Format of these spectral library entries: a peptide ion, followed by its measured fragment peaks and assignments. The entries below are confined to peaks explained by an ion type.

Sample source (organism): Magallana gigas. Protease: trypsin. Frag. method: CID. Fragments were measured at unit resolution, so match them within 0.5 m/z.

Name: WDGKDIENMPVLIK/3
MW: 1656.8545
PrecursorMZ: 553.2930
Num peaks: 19
242.2 6 y2-H2O
243.1 7 y2-NH3
285.2 25 y5++ or b2-NH3
302.3 7 b2
350.9 6 y6++
407.7 6 y7++
422.7 8 b7++
545.2 9 b9++
569.4 100 y5
570.5 18 y5 M+1
679.2 76 y12++
698.4 21 b6-NH3
699.3 6 b6-NH3 M+1
700.5 18 y6
736.7 46 y13++
814.5 24 y7
815.5 8 y7 M+1
844.5 10 b7
958.4 8 b8
Assignment confidence: 99%

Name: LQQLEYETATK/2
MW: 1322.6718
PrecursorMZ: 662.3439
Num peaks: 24
225.2 7 b2-NH3
242.1 20 b2
319.3 4 y3
370.3 12 b3
371.3 3 b3 M+1
420.4 11 y4
483.4 11 b4
532.8 11 y9-H2O++
549.4 11 y5
605.8 13 y10++
612.4 11 b5
613.2 4 b5 M+1
653.7 46 precursor-H2O++
712.4 31 y6
713.4 6 y6 M+1
775.3 6 b6
841.4 32 y7
842.5 8 y7 M+1
954.5 37 y8
955.6 9 y8 M+1
1064.6 12 y9-H2O
1076.4 5 b9
1082.5 100 y9
1083.6 28 y9 M+1
Assignment confidence: 99%